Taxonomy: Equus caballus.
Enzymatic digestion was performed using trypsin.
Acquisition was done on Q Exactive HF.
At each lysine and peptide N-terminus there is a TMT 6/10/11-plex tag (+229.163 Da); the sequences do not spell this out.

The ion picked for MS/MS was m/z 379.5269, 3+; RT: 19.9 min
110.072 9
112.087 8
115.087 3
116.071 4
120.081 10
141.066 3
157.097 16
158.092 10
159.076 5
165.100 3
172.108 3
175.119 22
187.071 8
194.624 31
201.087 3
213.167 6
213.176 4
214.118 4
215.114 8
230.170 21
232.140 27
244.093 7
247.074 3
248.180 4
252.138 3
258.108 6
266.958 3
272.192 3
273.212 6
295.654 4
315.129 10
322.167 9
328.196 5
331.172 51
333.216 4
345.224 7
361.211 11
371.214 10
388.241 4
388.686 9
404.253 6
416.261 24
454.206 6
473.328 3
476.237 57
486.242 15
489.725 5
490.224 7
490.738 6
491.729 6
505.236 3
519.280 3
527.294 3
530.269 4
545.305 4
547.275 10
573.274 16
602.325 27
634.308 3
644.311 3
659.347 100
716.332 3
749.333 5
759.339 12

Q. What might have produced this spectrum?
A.
* MDASDRGR	0.99

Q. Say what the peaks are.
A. y1 175.12; y2 232.14; y3 388.24; y3++ 194.62; y4++ 252.14; y5++ 295.65; y6++ 331.17; y7++ 388.69; b1 361.21; b2 476.24; b3 547.28; b4 634.31; b5 749.33; y1-NH3 158.09; y2-NH3 215.11; y3-NH3 371.21; y4-NH3 486.24; y5-NH3 573.27; y6-NH3 644.31; y6-H2O++ 322.17; y7-NH3 759.34; a1 333.22; a3 519.28; internal-AS-H2O 141.07; internal-AS 159.08; internal-DA 187.07; Imm-R-NH3 112.09; tag ion 230.17

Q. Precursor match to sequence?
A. -1.6 ppm, based on a calculated m/z of 379.5275.

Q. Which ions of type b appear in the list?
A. b1, b2, b3, b4 and b5.

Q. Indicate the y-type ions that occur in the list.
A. y1, y2, y3, y4, y5, y6 and y7.

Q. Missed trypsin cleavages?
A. Missed cleavage count: 1; located after R6.